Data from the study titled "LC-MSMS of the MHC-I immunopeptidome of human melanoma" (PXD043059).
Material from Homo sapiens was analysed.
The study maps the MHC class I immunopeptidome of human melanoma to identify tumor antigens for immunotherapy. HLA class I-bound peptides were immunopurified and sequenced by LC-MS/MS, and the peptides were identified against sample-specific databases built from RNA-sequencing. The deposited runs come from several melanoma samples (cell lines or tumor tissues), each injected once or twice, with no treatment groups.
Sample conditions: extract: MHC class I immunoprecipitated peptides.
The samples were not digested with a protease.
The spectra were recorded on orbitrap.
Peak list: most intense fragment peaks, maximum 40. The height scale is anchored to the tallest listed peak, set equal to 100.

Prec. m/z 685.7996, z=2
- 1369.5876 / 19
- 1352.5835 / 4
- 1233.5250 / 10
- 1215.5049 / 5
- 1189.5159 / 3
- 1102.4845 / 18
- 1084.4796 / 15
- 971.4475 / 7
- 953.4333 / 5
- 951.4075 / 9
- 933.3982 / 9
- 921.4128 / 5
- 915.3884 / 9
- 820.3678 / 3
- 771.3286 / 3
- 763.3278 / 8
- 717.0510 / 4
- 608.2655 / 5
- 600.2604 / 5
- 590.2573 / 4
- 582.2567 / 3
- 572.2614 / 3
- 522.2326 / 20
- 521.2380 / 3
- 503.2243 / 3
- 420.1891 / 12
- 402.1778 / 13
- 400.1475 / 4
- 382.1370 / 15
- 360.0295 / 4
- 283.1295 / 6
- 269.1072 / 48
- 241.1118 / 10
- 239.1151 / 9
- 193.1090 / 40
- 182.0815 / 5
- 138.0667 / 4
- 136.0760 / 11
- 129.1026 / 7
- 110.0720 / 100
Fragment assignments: 110.0720 = Imm-H, 136.0760 = Imm-Y, 182.0815 = y1, 239.1151 = TH internal, 241.1118 = a2, 269.1072 = b2, 283.1295 = y2, 382.1370 = b3-H2O, 400.1475 = b3, 402.1778 = y3-H2O, 420.1891 = y3, 503.2243 = y4-H2O, 521.2380 = y4, 582.2567 = b5-H2O, 590.2573 = y5-H2O, 600.2604 = b5, 608.2655 = y5, 763.3278 = b6, 771.3286 = y6, 933.3982 = b8-H2O, 951.4075 = b8, 953.4333 = y8-H2O, 971.4475 = y8, 1084.4796 = y9-H2O, 1102.4845 = y9, 1189.5159 = b10, 1233.5250 = y10
Peptide candidates:
- HMMSLYSTHTY	99%
Modified residues: none
Molecular formula: C60H87N15O18S2
Theoretical neutral mass: 1369.5795 Da
Explained intensity: 73%
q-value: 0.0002
Precursor neutral mass: 1369.585 Da
Residues the ladder does not order: S4-L5